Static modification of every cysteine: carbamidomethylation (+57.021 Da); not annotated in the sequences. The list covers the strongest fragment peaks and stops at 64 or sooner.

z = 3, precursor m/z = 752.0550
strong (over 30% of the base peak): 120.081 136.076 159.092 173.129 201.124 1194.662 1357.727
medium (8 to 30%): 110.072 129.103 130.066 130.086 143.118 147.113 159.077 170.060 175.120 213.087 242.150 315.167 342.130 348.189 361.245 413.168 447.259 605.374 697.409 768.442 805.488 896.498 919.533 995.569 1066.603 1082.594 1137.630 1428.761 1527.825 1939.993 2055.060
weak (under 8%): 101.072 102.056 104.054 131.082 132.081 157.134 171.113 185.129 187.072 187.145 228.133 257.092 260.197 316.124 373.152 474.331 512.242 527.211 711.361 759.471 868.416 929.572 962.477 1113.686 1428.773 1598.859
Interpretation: SINPDEAVAYGAAVQAHIVSGGK
Confidence: very strong
Competing matches: none
Molecular formula: C98H156N28O33 | Monoisotopic mass: 2253.1390 Da | Mass error: +1.9 ppm | Share of listed intensity explained: 62% | Cleavages seen: 15 of 22 | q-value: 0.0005 | Protein: Heat shock 70 kDa protein, putative (Tb07.29K4.620, Q57VR7) | Position in protein: 362-384 | Protein's organism: Trypanosoma brucei | Measured neutral mass: 2253.143 Da | Residues the ladder does not order: S1-I2, P4-E6, G11-A12, A16-I18
Annotation: 101.072 imm Q, 102.056 imm E, 110.072 imm H, 129.103 y(1)-H2O, 130.086 y(1)-NH3, 131.082 y(3)^2+, 136.076 imm Y, 143.118 AV-CO internal, 147.113 y(1), 171.113 AV internal, 173.129 a(2), 201.124 b(2), 213.087 PD internal, 228.133 IN internal, 242.150 AVA internal, 315.167 b(3), 342.130 PDE internal, 348.189 y(4), 413.168 PDEA internal, 447.259 y(5), 768.442 y(8), 896.498 y(9), 995.569 y(10), 1066.603 y(11), 1194.662 y(13), 1357.727 y(14), 1428.761 y(15), 1527.825 y(16), 1598.859 y(17), 1939.993 y(20)

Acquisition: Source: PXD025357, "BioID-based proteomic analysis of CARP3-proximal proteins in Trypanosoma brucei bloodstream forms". Source species: Trypanosoma brucei. Recorded for this sample: material: cells; time: bloodstream form. Protein digestion was performed with trypsin. The mass spectrometer used for acquisition was Q Exactive. Note that fragments of known charge are reported as if singly charged.